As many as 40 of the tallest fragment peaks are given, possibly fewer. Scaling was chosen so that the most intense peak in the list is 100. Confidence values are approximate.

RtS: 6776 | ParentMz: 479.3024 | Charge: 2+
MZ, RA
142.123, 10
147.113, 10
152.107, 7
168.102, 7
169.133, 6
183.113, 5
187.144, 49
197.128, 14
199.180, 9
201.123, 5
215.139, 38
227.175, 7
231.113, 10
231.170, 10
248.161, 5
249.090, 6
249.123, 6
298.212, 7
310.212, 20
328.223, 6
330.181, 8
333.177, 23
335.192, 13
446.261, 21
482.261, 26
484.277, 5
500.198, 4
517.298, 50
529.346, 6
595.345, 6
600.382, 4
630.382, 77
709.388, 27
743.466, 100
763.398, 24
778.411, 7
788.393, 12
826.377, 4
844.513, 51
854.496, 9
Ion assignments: 147.113: y1 +K, 333.177: y3 +GE, 446.261: y4 +L, 517.298: y5 +A, 630.382: y6 +L, 743.466: y7 +I, 844.513: y8 +T, 215.139: b2 +LT, 328.223: b3 +I, 197.128: b2-H2O, 310.212: b3-H2O, 187.144: a2, 199.180: int(IL-CO), 227.175: int(IL), 298.212: int(ILA)
Sequences that fit:
1) LTILALGEK	almost certain, 99%
Modified residues: none
Molecular formula: C44H80N10O13
Mass error: -0.4 ppm
Backbone bonds with an ion: 7 of 8
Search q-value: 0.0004
Protein match: MORC family CW-type zinc finger protein 3 (Morc3, F7BJB9)

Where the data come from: This sample is of Mus musculus origin. Sample conditions: strain: TSGFP trophoblast stem cell line; material: trophoblast stem cells; genotype: Tbl1x-3xFlag overexpression; treatment: PD0325901; dose: 3 µM; extract: anti-FLAG co-immunoprecipitation of nuclear extract, on-bead digest; method: Orbitrap Fusion Lumos. enzyme=trypsin. Fragmentation was done with HCD.